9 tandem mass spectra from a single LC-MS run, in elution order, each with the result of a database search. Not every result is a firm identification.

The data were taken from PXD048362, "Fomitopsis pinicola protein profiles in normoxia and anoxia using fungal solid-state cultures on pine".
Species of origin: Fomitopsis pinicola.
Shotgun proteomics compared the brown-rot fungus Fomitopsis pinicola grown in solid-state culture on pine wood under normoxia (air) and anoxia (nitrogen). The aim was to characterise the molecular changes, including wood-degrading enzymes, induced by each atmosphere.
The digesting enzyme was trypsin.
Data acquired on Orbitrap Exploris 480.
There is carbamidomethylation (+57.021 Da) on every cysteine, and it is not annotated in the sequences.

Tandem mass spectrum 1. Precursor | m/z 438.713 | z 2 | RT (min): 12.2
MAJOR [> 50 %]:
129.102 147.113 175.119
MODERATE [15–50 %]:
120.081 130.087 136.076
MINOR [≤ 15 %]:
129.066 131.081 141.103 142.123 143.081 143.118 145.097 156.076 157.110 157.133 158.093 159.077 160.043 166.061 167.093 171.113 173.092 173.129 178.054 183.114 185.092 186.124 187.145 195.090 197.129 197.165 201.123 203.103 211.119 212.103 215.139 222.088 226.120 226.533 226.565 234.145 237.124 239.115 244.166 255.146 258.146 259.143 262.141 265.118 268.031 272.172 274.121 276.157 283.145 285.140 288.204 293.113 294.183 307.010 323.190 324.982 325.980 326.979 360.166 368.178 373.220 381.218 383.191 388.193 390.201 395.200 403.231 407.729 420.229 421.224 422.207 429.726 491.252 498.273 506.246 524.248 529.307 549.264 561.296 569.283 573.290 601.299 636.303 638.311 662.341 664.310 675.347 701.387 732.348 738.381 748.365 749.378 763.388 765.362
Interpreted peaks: 147.11 is y1, 262.14 is y2, 390.20 is y4, 491.25 is y5, 638.31 is y6, 388.19 is y7(2+), 239.12 is b2, 129.10 is y1-H2O, 130.09 is y1-NH3, 237.12 is y5-H2O(2+), 368.18 is b3-H2O, 211.12 is a2, 120.08 is Imm-F
Suggested sequence: THFTGADK, probability 85%
Share of listed intensity explained: 36%; Cleavages seen: 6 of 7

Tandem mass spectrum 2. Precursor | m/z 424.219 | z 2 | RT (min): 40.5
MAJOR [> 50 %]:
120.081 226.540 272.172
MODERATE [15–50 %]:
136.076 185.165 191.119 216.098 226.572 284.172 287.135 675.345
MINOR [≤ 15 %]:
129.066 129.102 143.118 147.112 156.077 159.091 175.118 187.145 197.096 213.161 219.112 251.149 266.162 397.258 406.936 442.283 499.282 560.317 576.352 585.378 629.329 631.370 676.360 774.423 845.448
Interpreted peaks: no assignments
Suggested sequence: no peptide assigned

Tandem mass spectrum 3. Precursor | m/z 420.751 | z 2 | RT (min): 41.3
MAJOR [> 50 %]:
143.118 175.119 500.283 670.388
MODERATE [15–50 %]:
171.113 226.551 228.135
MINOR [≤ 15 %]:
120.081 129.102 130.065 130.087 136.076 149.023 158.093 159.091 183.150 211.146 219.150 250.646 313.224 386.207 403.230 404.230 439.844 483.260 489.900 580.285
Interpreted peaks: 175.12 is y1, 403.23 is y3, 500.28 is y4, 250.65 is y4(2+), 670.39 is y6, 171.11 is b2, 228.14 is b3, 158.09 is y1-NH3, 386.21 is y3-NH3, 483.26 is y4-NH3, 143.12 is a2, 183.15 is internal LP-CO, 211.15 is internal LP
Suggested sequence: AVGLPLDR, probability 80%

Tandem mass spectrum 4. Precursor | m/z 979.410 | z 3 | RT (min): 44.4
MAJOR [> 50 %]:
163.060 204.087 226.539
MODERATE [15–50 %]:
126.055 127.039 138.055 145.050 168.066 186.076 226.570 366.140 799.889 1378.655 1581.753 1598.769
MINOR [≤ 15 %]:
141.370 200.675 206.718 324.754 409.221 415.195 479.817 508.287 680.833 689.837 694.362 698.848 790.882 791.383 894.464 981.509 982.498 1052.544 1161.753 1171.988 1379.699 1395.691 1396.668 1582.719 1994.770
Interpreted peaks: no assignments
Suggested sequence: unknown

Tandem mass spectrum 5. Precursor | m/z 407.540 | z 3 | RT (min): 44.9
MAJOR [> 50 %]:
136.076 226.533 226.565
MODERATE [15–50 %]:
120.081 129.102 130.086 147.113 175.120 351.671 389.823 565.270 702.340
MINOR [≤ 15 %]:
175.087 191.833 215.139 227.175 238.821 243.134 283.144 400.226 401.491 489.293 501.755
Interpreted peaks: 175.12 is y1, 565.27 is y4, 283.14 is y4(2+), 702.34 is y5, 351.67 is y5(2+), 120.08 is Imm-F, 136.08 is Imm-Y
Suggested sequence: YLELHFNER, probability 60%

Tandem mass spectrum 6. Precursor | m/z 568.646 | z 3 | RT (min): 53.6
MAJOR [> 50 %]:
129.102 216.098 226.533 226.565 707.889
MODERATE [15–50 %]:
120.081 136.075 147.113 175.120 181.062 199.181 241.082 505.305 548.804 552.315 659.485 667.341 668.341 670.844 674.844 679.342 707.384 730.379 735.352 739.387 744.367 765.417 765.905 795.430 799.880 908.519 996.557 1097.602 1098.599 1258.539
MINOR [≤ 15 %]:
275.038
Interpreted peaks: no assignments
Suggested sequence: no confident match

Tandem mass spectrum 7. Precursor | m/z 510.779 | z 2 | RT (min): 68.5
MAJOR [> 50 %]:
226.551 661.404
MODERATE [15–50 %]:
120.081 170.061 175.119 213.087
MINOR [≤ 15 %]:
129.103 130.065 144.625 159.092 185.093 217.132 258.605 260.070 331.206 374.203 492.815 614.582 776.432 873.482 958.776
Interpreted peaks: 175.12 is y1, 661.40 is y5, 331.21 is y5(2+), 776.43 is y6, 873.48 is y7, 217.13 is a2, 185.09 is internal PD-CO, 213.09 is internal PD, 120.08 is Imm-F
Suggested sequence: FPDPLYIR, probability 90%
Share of listed intensity explained: 54%; Cleavages seen: 4 of 7

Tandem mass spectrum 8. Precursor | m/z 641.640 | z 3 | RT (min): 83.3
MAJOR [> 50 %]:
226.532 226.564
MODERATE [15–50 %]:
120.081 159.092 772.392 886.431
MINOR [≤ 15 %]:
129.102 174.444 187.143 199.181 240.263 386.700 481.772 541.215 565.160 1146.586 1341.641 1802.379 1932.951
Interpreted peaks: 772.39 is y8, 386.70 is y8(2+), 886.43 is y9, 1146.59 is y11, 129.10 is y1-H2O, 541.22 is b5-H2O, 120.08 is Imm-F, 159.09 is Imm-W
Suggested sequence: EGADWFAIFNPNGGKDGK, probability 60%

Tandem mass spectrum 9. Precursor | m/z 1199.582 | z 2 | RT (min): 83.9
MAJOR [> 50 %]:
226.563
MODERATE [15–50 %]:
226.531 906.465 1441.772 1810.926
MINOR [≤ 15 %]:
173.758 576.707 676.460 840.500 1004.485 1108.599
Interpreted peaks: 1108.60 is y9, 1441.77 is y12, 1810.93 is y16
Suggested sequence: SSSNPDPGSQSFVLYESLSLQR, probability 60%